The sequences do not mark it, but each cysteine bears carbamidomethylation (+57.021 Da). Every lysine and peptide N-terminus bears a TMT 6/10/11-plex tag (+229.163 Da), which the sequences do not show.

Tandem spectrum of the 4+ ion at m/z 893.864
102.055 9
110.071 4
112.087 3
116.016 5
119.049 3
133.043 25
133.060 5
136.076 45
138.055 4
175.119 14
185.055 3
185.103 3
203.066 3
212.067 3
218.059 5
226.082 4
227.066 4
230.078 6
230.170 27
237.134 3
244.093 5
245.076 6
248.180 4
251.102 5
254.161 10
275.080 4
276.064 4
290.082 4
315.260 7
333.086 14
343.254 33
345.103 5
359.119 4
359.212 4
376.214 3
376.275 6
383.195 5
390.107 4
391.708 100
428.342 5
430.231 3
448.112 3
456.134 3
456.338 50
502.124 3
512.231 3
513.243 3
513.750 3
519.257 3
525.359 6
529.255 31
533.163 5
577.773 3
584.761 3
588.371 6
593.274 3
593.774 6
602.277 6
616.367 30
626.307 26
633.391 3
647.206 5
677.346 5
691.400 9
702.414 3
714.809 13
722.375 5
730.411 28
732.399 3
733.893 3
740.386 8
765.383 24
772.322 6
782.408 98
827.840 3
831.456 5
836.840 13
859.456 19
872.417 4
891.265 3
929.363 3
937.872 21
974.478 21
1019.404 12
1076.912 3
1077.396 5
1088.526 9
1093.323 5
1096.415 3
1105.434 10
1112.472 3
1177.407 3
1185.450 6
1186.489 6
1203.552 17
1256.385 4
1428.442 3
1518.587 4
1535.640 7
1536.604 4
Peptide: LLCNEDNDCGDYSDEDNCEQDPRPPCR, firm, 99%
Mods: only the fixed ones | Formula: C137[13C]4H215N42[15N]O58S4 | Monoisotopic mass: 3571.4184 Da | Explained intensity: 81% | Bonds covered: 19 of 26 | Source protein: Complement component C9 (C9, Q3MHN2) | Protein positions: 115-141 | Protein's organism: Bos taurus
Marked peaks:
102.055: imm(E)
112.087: imm(R-NH3)
133.043: imm(C(cam))
136.076: imm(Y)
175.119: y1
185.055: internal SD-H2O
203.066: internal SD
218.059: internal CG
226.082: internal NE-H2O
227.066: internal ED-H2O
230.078: internal DN
230.170: whole tag
244.093: internal NE
245.076: internal ED
251.102: internal YS
254.161: internal PR
275.080: internal CN
276.064: internal DC
290.082: internal CE
315.260: a1
333.086: internal DCG
343.254: b1
345.103: internal DND
359.119: internal NED
383.195: y6-NH3^2+
390.107: internal NDC
391.708: y6^2+
428.342: a2
448.112: internal DCGD
456.338: b2
512.231: y4-NH3
529.255: y4
533.163: internal CEQD
577.773: y9^2+
588.371: a3
616.367: b3
702.414: a4
714.809: y11^2+
730.411: b4
765.383: y6-NH3
772.322: y12^2+
782.408: y6
827.840: y13-H2O^2+
831.456: a5
836.840: y13^2+
859.456: b5
929.363: y15-NH3^2+
937.872: y15^2+
974.478: b6
1019.404: y16^2+
1076.912: y17^2+
1077.396: y26^3+
1088.526: b7
1096.415: y18-H2O^2+
1105.434: y18^2+
1185.450: y19^2+
1203.552: b8
1535.640: b11

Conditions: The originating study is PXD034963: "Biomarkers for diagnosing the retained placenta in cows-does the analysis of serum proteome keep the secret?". The specimen is from Bos taurus. Sample details: material: serum; time: 12-24 h after calving; mixed groups: retained placenta and physiologic puerperium samples plus pooled internal standard. Enzymatic digestion was performed using trypsin. Data acquired on Q Exactive.